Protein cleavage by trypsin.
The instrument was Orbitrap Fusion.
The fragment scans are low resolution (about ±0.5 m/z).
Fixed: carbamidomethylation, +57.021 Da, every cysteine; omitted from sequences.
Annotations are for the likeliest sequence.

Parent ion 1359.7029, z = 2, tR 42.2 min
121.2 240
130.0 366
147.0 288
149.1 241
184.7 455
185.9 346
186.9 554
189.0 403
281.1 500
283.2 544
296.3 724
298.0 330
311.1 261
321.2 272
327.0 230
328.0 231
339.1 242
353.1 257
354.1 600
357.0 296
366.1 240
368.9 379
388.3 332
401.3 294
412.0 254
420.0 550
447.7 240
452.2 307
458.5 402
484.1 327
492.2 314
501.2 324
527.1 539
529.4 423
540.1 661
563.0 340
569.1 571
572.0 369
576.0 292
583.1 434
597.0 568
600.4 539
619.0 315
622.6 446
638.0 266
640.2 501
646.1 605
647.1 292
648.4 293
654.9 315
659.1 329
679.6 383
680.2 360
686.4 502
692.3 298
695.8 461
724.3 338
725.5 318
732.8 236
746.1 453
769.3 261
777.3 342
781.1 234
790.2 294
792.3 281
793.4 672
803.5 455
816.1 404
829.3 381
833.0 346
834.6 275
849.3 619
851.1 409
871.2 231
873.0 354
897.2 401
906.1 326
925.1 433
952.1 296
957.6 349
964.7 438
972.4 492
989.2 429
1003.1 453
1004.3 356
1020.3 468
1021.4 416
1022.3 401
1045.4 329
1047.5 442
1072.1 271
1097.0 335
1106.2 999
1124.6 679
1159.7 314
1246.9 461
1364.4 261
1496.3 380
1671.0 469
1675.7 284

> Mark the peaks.
147.0 = y(1)+ +K | 420.0 = y(3)+ +CI | 646.1 = y(5)+ +II | 777.3 = y(6)+ +M | 906.1 = y(7)+ +E | 1020.3 = y(8)+ +N | 724.3 = y(12)++ | 781.1 = y(13)++ +I | 1675.7 = y(14)+ +D | 184.7 = b(2)+ +IA | 569.1 = b(6)+ | 640.2 = b(7)+ +A | 327.0 = a(4)+ | 647.1 = y(5)+ isotope

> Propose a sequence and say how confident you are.
1. IAGIDVATNSTDISNIINEMIICIK 98%

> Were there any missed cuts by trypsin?
Missed cleavages: none.

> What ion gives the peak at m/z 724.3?
m/z 724.3 represents y(12)++, namely the last 12 residues (SNIINEMIICIK), charge 2+.

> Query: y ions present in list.
y1, y3, y5, y6, y7, y8, y12, y13 and y14.

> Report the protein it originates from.
Gamma-tubulin complex component 3 (Grip91, Q9XYP8, Drosophila melanogaster), residues 6 to 30.